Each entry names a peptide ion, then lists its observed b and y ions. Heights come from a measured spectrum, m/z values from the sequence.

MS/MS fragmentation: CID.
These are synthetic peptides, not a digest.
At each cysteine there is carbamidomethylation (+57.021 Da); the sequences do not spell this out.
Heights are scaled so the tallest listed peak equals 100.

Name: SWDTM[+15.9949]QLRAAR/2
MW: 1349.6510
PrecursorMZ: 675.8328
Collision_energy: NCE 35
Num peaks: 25
246.156 6 y2
274.119 6 b2
317.193 8 y3
357.722 3 y6^2
389.146 4 b3
431.240 5 y7^2
473.294 6 y4
481.764 100 y8^2
490.193 3 b4
517.740 1 b8^2
539.277 10 y9^2
553.258 11 b9^2
586.378 3 y5
588.777 3 b10^2
632.317 7 y10^2
637.229 3 b5
714.437 2 y6
765.287 1 b6
861.472 1 y7
878.371 2 b7
962.520 1 y8
1034.472 4 b8
1077.547 1 y9
1105.510 2 b9
1176.547 14 b10

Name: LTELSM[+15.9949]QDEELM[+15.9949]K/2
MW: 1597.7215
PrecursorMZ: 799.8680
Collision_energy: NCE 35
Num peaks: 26
294.148 12 y2
344.182 12 b3
407.232 18 y3
457.266 12 b4
528.223 4 y8^2
536.275 25 y4
544.298 5 b5
571.739 12 y9^2
628.281 14 y10^2
665.317 22 y5
691.333 6 b6
692.802 20 y11^2
743.326 14 y12^2
780.344 31 y6
819.392 5 b7
908.403 34 y7
934.419 13 b8
1055.438 38 y8
1063.461 11 b9
1142.470 100 y9
1192.504 18 b10
1255.554 33 y10
1305.588 10 b11
1384.597 9 y11
1452.623 13 b12
1485.645 1 y12

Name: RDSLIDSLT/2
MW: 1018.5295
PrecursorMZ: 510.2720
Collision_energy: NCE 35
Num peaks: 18
233.150 3 y2
272.135 1 b2
293.171 1 b5^2
320.182 1 y3
350.685 1 b6^2
359.167 1 b3
394.201 13 b7^2
435.209 10 y4
450.743 100 b8^2
472.251 4 b4
548.293 2 y5
585.336 20 b5
661.377 1 y6
700.362 10 b6
748.409 1 y7
787.394 28 b7
863.436 1 y8
900.479 37 b8

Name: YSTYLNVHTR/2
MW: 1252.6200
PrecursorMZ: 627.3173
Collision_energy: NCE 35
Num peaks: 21
175.119 1 y1
251.103 8 b2
276.167 27 y2
313.672 1 y5^2
352.150 13 b3
370.214 8 y6^2
413.226 80 y3
451.746 51 y7^2
489.738 3 b8^2
502.270 91 y8^2
512.294 37 y4
515.214 8 b4
545.786 51 y9^2
739.421 100 y6
742.341 4 b6
841.409 13 b7
902.484 65 y7
978.468 37 b8
1003.532 34 y8
1079.516 10 b9
1090.564 5 y9

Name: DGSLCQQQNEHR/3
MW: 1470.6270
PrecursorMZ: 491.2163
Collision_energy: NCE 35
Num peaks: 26
156.593 1 y2^2
173.056 3 b2
175.119 1 y1
221.114 1 y3^2
260.088 7 b3
278.135 1 y4^2
312.178 1 y2
342.165 2 y5^2
373.172 2 b4
406.194 6 y6^2
441.220 1 y3
470.223 24 y7^2
533.202 2 b5
550.239 100 y8^2
555.263 2 y4
606.781 39 y9^2
649.265 1 b11^2
650.297 34 y10^2
661.261 1 b6
678.807 2 y11^2
789.320 1 b7
811.381 1 y6
917.378 1 b8
939.439 1 y7
1031.421 1 b9
1160.464 1 b10